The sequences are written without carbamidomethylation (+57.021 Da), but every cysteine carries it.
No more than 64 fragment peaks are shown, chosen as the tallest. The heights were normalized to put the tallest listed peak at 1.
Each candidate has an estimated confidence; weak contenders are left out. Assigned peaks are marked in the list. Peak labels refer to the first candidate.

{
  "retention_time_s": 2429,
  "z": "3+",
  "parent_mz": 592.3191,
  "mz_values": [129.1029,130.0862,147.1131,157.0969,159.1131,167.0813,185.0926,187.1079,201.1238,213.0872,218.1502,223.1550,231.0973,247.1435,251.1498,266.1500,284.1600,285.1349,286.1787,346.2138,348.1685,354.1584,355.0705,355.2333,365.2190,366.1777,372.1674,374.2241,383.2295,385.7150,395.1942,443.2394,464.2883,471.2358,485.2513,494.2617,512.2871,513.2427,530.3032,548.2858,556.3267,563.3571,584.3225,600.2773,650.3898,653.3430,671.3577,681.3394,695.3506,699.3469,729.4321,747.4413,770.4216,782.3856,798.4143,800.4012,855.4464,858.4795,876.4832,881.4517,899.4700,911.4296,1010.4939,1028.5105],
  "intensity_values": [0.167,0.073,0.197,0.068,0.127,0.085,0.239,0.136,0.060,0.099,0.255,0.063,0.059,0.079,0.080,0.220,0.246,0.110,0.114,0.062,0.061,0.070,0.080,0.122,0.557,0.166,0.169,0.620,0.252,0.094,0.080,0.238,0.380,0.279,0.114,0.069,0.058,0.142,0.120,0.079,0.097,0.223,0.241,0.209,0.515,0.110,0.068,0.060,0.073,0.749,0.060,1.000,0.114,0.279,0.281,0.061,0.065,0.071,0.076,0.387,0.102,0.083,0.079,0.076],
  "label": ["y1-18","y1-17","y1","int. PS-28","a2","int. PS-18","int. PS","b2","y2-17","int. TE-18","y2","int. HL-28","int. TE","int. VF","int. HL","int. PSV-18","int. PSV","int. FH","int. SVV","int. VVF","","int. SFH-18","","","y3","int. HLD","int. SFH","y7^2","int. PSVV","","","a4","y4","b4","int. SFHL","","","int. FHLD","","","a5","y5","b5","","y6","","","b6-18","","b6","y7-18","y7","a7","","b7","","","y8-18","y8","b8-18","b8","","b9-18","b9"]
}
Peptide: VSFHLDVTEPSVVFAK (prob. 99%)
Molecular formula: C83H127N19O24; Precursor error: +3.0 ppm; Intensity explained: 85%; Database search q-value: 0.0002; Neutral mass: 1773.935 Da; Order not shown by the fragments: V1-S2, F3-H4

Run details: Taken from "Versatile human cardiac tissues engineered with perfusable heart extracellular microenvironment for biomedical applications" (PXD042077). The sample was obtained from Sus scrofa domesticus. Experimental condition: material: decellularized heart extracellular matrix hydrogel. Proteins were cut into peptides with trypsin. The fragmentation method was HCD, and the measurements were made on Q Exactive HF.